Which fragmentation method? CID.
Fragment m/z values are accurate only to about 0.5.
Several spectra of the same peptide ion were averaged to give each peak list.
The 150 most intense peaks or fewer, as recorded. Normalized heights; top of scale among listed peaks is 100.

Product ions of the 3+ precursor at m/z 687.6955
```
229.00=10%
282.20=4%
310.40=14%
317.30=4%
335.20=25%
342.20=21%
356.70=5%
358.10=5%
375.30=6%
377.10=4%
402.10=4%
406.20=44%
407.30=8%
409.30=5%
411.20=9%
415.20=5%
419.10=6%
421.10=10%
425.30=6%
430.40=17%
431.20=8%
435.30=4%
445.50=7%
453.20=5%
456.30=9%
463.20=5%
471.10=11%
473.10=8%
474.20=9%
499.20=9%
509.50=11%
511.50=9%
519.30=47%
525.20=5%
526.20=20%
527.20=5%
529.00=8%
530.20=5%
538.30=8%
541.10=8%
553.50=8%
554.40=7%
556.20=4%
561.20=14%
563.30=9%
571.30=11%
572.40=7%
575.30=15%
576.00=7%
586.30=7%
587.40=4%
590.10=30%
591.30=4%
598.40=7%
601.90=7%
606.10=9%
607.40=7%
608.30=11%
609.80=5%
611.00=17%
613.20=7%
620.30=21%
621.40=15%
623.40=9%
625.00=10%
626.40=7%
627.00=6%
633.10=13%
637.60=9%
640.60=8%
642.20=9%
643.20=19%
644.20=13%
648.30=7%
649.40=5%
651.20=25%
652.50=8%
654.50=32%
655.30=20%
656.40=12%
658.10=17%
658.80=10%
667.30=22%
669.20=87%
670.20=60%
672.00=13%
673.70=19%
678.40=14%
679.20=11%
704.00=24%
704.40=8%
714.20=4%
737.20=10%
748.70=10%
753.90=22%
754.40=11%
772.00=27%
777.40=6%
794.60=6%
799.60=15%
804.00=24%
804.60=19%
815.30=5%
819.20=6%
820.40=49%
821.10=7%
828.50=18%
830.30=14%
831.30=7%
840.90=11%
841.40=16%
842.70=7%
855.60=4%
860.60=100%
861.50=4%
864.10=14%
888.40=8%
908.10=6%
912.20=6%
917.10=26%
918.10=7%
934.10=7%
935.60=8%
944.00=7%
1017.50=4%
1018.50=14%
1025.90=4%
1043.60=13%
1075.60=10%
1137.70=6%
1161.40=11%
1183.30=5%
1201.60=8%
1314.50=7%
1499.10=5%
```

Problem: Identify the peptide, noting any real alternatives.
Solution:
* DLIITVVSAMGEEIALAC[+57.0215]R (prob. 0.99)

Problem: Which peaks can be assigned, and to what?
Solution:
b2	229.00
y2	335.20
b3	342.20
y3	406.20
y3 13C	407.30
y4	519.30
b5-H2O	538.30
y10++	575.30
y11++	611.00
y12++	654.50
y13++	704.00
b7	754.40
b15++	772.00
y15++	804.00
b16++	828.50
b8	841.40
y16++	860.60
b17++	864.10
y17++	917.10
b18++	944.00
y9	1018.50
b10	1043.60